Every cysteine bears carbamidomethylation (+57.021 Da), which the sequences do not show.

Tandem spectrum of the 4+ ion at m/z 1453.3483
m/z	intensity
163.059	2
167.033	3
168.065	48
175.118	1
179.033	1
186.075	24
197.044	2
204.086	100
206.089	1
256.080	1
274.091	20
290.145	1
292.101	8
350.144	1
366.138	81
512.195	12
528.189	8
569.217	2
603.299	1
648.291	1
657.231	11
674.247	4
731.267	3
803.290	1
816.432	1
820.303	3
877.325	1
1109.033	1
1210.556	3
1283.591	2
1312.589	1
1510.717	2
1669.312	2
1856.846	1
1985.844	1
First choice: unidentified

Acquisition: Proteins were cut into peptides with trypsin. Peptide fragmentation: HCD.